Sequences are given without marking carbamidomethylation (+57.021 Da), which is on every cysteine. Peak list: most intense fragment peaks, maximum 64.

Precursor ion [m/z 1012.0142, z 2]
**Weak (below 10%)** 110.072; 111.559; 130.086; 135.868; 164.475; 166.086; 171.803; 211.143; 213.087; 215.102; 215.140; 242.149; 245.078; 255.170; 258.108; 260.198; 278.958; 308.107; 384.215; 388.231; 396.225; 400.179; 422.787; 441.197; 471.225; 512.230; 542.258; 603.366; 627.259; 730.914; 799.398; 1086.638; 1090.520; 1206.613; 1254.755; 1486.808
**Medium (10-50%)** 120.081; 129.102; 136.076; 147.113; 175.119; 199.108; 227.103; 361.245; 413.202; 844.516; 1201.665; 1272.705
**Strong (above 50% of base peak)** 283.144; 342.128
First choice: FYPEDVADELIQEITLK
Estimated probability: 99%
Modifications: none; Calculated monoisotopic mass: 2022.0197 Da; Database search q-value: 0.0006
Peak annotations: 147.113 -> y1, 260.198 -> y2, 361.245 -> y3, 603.366 -> y5, 844.516 -> y7, 1086.638 -> y9, 1201.665 -> y10, 1272.705 -> y11, 1486.808 -> y13, 129.102 -> y1-H2O, 130.086 -> y1-NH3, 283.144 -> a2, 342.128 -> int(PED), 441.197 -> int(PEDV), 627.259 -> int(PEDVAD), 120.081 -> imm F, 136.076 -> imm Y

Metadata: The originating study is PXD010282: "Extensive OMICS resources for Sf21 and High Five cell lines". Organisms in this study: Spodoptera frugiperda and Trichoplusia ni. The sample: strain: Sf21; material: cells; extract: tryptic peptides, high pH reversed-phase prefractionated; method: MaxQuant Andromeda peak list, HCD FTMS. Enzymatic digestion was performed using trypsin. The peak lists were processed by MaxQuant, which moves fragments of known charge to their 1+ m/z.